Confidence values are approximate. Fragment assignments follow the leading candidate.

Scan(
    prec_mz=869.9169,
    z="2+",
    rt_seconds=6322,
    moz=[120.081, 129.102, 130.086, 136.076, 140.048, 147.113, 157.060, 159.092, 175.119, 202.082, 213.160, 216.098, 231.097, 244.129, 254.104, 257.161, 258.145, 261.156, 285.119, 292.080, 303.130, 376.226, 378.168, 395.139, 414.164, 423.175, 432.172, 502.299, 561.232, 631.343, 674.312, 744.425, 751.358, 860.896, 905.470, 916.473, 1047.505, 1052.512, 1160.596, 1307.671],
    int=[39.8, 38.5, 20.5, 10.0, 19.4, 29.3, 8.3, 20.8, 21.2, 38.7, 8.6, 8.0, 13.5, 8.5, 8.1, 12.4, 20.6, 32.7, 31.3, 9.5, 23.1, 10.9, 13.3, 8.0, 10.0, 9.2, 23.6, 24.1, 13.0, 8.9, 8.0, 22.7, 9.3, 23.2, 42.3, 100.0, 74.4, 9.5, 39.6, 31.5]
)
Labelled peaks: y(1) (147.113) | y(4) (502.299) | y(5) (631.343) | y(6) (744.425) | y(8) (916.473) | y(9) (1047.505) | y(10) (1160.596) | y(11) (1307.671) | b(2) (202.082) | b(3) (303.130) | b(4) (432.172) | y(1)-H2O (129.102) | y(1)-NH3 (130.086) | y(2)-H2O (257.161) | y(2)-NH3 (258.145) | b(3)-H2O (285.119) | b(4)-H2O (414.164) | b(5)-H2O (561.232) | b(6)-H2O (674.312) | internal-NT (216.098) | internal-TE (231.097) | internal-TEF (378.168) | F immonium (120.081)
Best hit: SNTEFLMGDIENLQK
Chance of being right: 99%
Mods: none; Formula: C74H119N19O27S; Intensity explained: 71%; Bond coverage: 10 of 14; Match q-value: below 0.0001; Residues the ladder does not order: S1-N2, G8-D9, N12-Q14

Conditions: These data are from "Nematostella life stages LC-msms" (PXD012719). The sample analysed here came from Nematostella vectensis. The digesting enzyme was trypsin. Peptides were fragmented with HCD and the spectra were recorded on Q Exactive.